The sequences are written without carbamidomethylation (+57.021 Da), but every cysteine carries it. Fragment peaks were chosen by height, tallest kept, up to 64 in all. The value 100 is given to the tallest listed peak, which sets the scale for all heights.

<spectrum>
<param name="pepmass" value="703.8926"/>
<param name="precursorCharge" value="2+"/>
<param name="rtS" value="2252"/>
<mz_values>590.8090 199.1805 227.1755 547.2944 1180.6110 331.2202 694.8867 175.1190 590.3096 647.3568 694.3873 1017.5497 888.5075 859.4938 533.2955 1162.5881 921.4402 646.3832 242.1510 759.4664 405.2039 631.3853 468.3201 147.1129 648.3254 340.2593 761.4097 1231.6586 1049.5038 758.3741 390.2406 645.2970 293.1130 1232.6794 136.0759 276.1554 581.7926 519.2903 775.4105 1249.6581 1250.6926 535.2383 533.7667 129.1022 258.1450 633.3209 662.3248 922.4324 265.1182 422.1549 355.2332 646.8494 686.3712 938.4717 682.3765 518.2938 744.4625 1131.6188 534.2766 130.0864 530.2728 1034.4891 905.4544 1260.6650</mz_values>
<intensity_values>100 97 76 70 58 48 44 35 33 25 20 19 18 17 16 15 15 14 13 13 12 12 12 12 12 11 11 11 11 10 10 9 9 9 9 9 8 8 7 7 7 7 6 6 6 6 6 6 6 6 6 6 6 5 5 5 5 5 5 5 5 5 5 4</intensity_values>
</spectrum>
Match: LIYEELIKEEK (confidence 0.99)
Modifications: none
Calculated monoisotopic mass: 1405.7704 Da
Matched intensity: 59%
Neutral mass: 1405.771 Da
Identified fragments:
- y9(2+), 590.8090
- a2, 199.1805
- b2, 227.1755
- y9, 1180.6110
- precursor-H2O(2+), 694.8867
- y10(2+), 647.3568
- y8, 1017.5497
- y7, 888.5075
- y4, 533.2955
- y9-H2O, 1162.5881
- y5, 646.3832
- y6, 759.4664
- y3, 405.2039
- y1, 147.1129
- b5, 648.3254
- b6, 761.4097
- b3, 390.2406
- internal YE, 293.1130
- a10, 1232.6794
- immonium Y, 136.0759
- y2, 276.1554
- b4, 519.2903
- internal IYEE, 535.2383
- y1-H2O, 129.1022
- y2-H2O, 258.1450
- internal YE-CO, 265.1182
- internal YEE, 422.1549
- b9, 1131.6188
- y1-NH3, 130.0864
- b10, 1260.6650
Probable co-eluting peptide: LILQYLDSERR, charge 2, m/z 703.39; its peaks: y1 175.1190, y2 331.2202, b3 340.2593, b4 468.3201, y4 547.2944, b5 631.3853, y5 662.3248, b6 744.4625, y6 775.4105, b7 859.4938, y7 938.4717

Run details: The sample: run type: standard. Fragment ions were generated by HCD. Material: synthetic peptides.